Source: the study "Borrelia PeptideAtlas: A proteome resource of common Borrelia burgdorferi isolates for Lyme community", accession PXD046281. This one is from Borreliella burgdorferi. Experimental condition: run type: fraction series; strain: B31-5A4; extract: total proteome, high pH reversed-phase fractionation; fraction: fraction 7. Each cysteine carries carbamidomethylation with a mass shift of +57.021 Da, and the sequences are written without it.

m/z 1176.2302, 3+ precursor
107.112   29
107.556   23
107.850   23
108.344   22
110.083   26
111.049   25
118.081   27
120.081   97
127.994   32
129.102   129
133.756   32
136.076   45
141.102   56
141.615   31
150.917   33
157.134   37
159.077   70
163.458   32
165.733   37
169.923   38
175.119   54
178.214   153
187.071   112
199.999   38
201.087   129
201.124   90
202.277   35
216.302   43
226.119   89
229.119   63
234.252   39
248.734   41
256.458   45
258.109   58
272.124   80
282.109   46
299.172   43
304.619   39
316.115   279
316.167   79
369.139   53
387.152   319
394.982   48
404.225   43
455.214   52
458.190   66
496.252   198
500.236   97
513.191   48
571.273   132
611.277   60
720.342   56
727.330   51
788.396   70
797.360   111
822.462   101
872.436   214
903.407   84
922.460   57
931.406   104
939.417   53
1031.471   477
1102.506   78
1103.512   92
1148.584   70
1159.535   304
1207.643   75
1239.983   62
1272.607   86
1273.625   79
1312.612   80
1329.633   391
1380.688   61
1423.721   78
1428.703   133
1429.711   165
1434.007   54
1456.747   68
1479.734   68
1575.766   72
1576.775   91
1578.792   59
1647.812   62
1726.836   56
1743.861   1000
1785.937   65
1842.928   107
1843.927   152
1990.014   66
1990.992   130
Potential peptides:
  DAEALASSVSDNGGVYFVPAFVGLGAPHWDSYAR with an M+1 precursor [85%]
  DAEALASSVSDN(deam)GGVYFVPAFVGLGAPHWDSYAR [5%]
Either deamidation, or the instrument picked a heavier isotope.
Modifications: none | Chemical formula: C160H229N41O50 | Theoretical neutral mass: 3524.6637 Da | Measured neutral mass: 3525.669 Da (M+1 peak) | Residues the ladder does not order: D1-A2, S7-Y16, P19-A20, P27-H28, S31-A33
Matched peaks (top candidate):
m/z 175.119: y_1 +R
m/z 496.252: y_4 +SYA
m/z 611.277: y_5 +D
m/z 797.360: y_6 +W
m/z 1031.471: y_8 +PH
m/z 1102.506: y_9 +A
m/z 1159.535: y_10 +G
m/z 1272.607: y_11 +L
m/z 1329.633: y_12 +G
m/z 1428.703: y_13 +V
m/z 1575.766: y_14 +F
m/z 788.396: y_14(2+)
m/z 1743.861: y_16 +PA
m/z 872.436: y_16(2+)
m/z 1842.928: y_17 +V
m/z 1990.014: y_18 +F
m/z 187.071: b_2 +DA
m/z 316.115: b_3 +E
m/z 387.152: b_4 +A
m/z 500.236: b_5 +L
m/z 571.273: b_6 +A
m/z 1312.612: y_12-NH3
m/z 1726.836: y_16-NH3
m/z 369.139: b_4-H2O
m/z 727.330: b_8-H2O
m/z 159.077: a_2
m/z 201.087: int AE
m/z 226.119: int GAP
m/z 272.124: int AEA
m/z 299.172: int GLGA
m/z 316.167: int PAF
m/z 120.081: imm F
m/z 136.076: imm Y
m/z 1103.512: y_9+i
m/z 1273.625: y_11+i
m/z 1429.711: y_13+i
m/z 1576.775: y_14+i
m/z 1843.927: y_17+i
m/z 1990.992: y_18+i